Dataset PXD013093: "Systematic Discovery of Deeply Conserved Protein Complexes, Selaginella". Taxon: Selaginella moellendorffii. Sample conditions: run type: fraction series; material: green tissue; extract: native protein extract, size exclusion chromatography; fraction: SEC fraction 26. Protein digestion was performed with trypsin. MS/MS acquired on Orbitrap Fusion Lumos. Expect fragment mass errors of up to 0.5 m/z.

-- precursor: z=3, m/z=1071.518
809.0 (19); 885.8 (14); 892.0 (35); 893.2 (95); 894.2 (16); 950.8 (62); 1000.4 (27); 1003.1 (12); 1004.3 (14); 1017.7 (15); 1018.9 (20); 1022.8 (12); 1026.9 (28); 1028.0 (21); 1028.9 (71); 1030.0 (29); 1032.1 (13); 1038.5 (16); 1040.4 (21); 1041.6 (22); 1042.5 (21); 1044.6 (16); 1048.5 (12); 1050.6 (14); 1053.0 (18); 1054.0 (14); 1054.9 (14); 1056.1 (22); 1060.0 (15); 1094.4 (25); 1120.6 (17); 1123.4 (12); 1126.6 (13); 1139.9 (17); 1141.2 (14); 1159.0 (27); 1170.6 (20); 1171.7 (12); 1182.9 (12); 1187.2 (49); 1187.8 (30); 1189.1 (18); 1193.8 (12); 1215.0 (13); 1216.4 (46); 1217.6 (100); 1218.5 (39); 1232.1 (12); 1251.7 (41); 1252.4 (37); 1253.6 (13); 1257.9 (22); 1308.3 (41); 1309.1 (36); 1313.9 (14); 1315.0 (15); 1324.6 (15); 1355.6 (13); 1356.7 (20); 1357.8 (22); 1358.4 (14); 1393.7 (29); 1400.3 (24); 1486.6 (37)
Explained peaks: 809.0 y14(2+) | 893.2 y16(2+) +PA | 950.8 y17(2+) +D | 1216.4 y22(2+) | 1251.7 y23(2+) +A | 1308.3 y24(2+) +I | 1357.8 y25(2+) +V | 1486.6 y27(2+) +WA | 1028.9 y19(2+) or y28(3+)
Likeliest peptide: QLWAVIADEMGVDPAPFDGESVSLEHLMR
Conf.: high, 99%
Molecular formula: C142H218N36O45S2
Intensity explained: 27%
Cleavages seen: 8 of 28
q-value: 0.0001
Stretches of unproven order: Q1-L2, W3-A4, D8-V12, P14-A15, P16-R29